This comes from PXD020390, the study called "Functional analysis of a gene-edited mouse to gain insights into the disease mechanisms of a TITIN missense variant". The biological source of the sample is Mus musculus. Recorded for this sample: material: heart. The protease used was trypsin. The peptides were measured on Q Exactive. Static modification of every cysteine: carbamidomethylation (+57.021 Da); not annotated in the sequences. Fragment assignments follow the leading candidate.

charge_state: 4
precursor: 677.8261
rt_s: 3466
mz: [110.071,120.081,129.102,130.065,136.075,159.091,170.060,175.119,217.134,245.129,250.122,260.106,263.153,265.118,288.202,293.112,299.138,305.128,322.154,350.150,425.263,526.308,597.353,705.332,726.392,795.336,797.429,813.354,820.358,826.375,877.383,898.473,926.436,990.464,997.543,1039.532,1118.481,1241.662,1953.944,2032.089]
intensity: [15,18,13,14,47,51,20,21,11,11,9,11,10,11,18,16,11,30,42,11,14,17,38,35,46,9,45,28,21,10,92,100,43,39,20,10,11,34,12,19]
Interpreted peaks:
175.119	y1 +R
288.202	y2 +L
425.263	y3 +H
526.308	y4 +T
726.392	y6 +EA
797.429	y7 +A
898.473	y8 +T
997.543	y9 +V
1241.662	y11 +PF
1953.944	y17
350.150	b2 +WY
322.154	a2
217.134	int PF-CO
245.129	int PF
265.118	int YE-CO
293.112	int YE
110.071	imm(H)
120.081	imm(F)
136.075	imm(Y)
159.091	imm(W)
Match: WYYELMVDHTEPFVTAEATHLR
ID confidence: 99%
Modified residues: none
Monoisotopic mass: 2707.2741 Da
Precursor mass error: +0.5 ppm
Backbone bonds with an ion: 11 of 21
Taxon: Mus musculus
Order not shown by the fragments: W1-Y2, Y3-L5, M6-E11, P12-F13, E17-A18